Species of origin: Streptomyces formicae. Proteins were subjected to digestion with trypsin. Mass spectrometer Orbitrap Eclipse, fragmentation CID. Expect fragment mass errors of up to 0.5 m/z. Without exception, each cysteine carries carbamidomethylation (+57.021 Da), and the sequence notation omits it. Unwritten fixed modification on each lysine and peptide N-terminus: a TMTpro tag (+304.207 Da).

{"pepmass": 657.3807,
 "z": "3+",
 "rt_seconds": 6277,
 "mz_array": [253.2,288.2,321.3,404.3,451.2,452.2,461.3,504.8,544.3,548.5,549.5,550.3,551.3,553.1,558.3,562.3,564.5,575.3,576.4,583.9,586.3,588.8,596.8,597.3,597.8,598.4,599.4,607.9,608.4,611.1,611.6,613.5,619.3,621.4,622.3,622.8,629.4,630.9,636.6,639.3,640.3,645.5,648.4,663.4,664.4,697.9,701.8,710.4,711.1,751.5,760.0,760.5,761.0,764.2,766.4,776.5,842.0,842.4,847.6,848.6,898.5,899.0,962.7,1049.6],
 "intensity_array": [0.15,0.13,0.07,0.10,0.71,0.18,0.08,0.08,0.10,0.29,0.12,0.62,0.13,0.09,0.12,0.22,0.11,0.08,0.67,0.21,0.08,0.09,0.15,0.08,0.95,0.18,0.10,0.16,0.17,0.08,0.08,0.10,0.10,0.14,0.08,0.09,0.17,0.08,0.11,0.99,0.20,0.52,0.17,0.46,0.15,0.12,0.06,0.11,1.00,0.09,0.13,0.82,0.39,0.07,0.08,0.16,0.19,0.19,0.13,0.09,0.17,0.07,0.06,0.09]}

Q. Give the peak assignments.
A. 288.2: y2 +LR, 451.2: y3 +Y, 550.3: y4 +V, 663.4: y5 +L, 776.5: y6 +I, 847.6: y7 +A, 962.7: y8 +D, 1049.6: y9 +S, 697.9: y12(2+) +PTF, 576.4: b3 +ATV, 461.3: b6(2+) +PTF, 504.8: b7(2+) +S, 562.3: b8(2+) +D, 597.8: b9(2+) +A, 711.1: b11(2+) +IL, 760.5: b12(2+) +V, 842.0: b13(2+) +Y, 898.5: b14(2+) +L, 558.3: b3-H2O, 588.8: b9-H2O(2+), 701.8: b11-H2O(2+), 751.5: b12-H2O(2+), 548.5: a3, 452.2: y3 M+1, 551.3: y4 M+1, 664.4: y5 M+1, 848.6: y7 M+1

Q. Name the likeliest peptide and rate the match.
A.
* ATVPTFSDAILVYLR (near certain, 99%)